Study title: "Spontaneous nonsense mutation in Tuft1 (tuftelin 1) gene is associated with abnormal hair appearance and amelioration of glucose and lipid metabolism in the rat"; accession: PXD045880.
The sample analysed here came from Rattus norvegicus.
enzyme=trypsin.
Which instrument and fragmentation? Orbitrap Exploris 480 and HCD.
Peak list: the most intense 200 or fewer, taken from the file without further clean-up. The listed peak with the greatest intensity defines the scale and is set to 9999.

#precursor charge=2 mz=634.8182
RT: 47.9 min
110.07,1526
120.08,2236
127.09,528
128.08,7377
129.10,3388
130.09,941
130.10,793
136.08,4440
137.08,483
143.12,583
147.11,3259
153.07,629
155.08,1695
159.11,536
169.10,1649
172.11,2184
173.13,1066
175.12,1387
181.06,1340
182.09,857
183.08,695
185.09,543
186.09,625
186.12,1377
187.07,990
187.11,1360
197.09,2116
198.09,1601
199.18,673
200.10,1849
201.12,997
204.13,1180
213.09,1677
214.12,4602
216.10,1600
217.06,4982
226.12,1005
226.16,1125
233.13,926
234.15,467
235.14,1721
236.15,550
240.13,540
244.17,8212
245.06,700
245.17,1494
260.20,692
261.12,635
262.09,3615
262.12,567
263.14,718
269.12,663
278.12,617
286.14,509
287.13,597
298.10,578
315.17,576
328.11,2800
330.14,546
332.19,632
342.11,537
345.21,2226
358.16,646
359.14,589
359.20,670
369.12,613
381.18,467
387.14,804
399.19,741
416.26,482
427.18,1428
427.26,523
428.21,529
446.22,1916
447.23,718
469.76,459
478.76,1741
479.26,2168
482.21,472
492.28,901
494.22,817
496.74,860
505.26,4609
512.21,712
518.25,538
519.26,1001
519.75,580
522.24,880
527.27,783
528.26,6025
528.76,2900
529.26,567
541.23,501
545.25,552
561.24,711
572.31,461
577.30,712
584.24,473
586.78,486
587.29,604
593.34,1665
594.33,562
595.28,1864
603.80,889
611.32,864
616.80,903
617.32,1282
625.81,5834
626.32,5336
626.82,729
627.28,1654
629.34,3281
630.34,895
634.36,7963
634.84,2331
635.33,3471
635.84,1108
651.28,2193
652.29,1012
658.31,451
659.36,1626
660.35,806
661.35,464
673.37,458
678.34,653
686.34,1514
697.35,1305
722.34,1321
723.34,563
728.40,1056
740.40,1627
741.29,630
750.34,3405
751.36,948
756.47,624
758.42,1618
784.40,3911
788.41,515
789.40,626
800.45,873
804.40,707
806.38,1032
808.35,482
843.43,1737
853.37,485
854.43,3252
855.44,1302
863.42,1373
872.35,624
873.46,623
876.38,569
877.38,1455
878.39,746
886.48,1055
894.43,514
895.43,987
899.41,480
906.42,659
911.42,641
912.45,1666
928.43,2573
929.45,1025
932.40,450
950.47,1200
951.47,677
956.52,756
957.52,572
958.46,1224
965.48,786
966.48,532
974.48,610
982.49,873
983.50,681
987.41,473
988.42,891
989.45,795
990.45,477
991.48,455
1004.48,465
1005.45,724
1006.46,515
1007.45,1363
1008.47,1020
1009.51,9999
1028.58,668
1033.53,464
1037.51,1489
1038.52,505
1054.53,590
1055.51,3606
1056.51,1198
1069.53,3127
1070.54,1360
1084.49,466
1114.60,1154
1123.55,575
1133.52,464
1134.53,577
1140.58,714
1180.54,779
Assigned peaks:
120.08: imm F
129.10: y1-H2O
130.09: y1-NH3
147.11: y1
172.11: a2
182.09: b2-H2O
183.08: b2-NH3
200.10: b2
226.16: y2-H2O
244.17: y2
245.17: y2 M+1
269.12: b3-H2O
287.13: b3
330.14: SQN internal
345.21: y3
447.23: TFTP internal
492.28: y4
512.21: b5-NH3
593.34: y5
625.81: p-H2O^2+
626.32: p-H2O^2+ M+1
626.82: p-H2O^2+ M+2
740.40: y6
854.43: y7
855.44: y7 M+1
906.42: b8-H2O
965.48: y8-NH3
966.48: y8-NH3 M+1
982.49: y8
983.50: y8 M+1
1007.45: b9-H2O
1069.53: y9
1070.54: y9 M+1
1123.55: y10-NH3
1140.58: y10
Match: QASQNFTFTPK
Probability: 99%
PTMs: none | Precursor mass error: +1.7 ppm | Cleavages seen: 10 of 10
Another precursor seems to contribute: M[+15.9949]NPQSAFFQGK, 2+, precursor 635.80. Ions: y2 204.13, b2 262.09, y3 332.19, b3 359.14, y4 479.26, y7 784.40, y8 912.45, y9 1009.51